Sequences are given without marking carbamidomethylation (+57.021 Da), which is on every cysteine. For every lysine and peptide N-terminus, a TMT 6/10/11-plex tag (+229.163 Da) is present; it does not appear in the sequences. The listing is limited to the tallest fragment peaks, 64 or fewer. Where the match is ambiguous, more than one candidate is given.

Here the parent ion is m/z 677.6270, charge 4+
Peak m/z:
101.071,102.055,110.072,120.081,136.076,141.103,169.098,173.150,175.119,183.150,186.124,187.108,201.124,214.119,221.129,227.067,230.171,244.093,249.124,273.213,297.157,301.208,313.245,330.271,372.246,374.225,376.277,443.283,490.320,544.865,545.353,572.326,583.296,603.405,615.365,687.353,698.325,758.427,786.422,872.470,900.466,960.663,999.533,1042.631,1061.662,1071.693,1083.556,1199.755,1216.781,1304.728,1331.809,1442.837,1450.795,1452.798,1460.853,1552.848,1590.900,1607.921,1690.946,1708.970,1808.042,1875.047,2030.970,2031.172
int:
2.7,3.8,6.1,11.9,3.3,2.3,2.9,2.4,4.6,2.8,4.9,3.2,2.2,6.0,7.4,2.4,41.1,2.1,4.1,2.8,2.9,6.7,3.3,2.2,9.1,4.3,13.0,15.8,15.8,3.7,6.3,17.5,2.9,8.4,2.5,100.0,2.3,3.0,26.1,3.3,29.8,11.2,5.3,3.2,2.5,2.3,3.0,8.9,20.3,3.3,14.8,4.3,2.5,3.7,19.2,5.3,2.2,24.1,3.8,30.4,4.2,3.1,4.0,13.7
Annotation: {"376.277": "y1 +K", "490.320": "y2 +N", "603.405": "y3 +I", "960.663": "y4 +K", "544.865": "y5^2 +Q", "1216.781": "y6 +Q", "1331.809": "y7 +D", "1460.853": "y8 +E", "1607.921": "y9 +F", "1708.970": "y10 +T", "1808.042": "y11 +V", "301.208": "b1 +A", "372.246": "b2 +A", "443.283": "b3 +A", "572.326": "b4 +E", "687.353": "b5 +D", "786.422": "b6 +V", "900.466": "b7 +N", "999.533": "b8 +V", "1071.693": "y5-NH3", "1199.755": "y6-NH3", "1442.837": "y8-H2O", "1590.900": "y9-NH3", "1690.946": "y10-H2O", "1083.556": "b9-NH3", "273.213": "a1", "758.427": "a6", "872.470": "a7", "186.124": "internal VN-CO", "201.124": "internal VT", "214.119": "internal VN", "221.129": "internal TF-CO", "244.093": "internal DQ", "249.124": "internal TF", "101.071": "Imm-Q", "102.055": "Imm-E", "120.081": "Imm-F", "230.171": "cleaved tag"}
Possible identities:
* AAAEDVNVTFEDQQKINK (confidence 0.99)
Modified residues: only the fixed ones
Formula: C110[13C]12H198N27[15N]3O38
Share of listed intensity explained: 83%
Bond coverage: 17 of 17
Precursor neutral mass: 2706.479 Da
Order taken from the database: none

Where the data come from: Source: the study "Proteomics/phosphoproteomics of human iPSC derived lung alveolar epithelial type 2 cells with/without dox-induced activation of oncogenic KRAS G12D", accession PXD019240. The specimen is from Homo sapiens. Conditions of this sample: strain: iPSC line with NKX2-1 GFP and SFTPC tdTomato reporters; material: iPSC-derived alveolar epithelial type 2 cells; genotype: doxycycline-inducible KRAS G12D in AAVS1; extract: whole proteome; tmt mix: doxycycline vs vehicle. Enzyme: trypsin. Instrument | Q Exactive HF-X. The software merged each recognised isotope cluster into one peak at charge 1.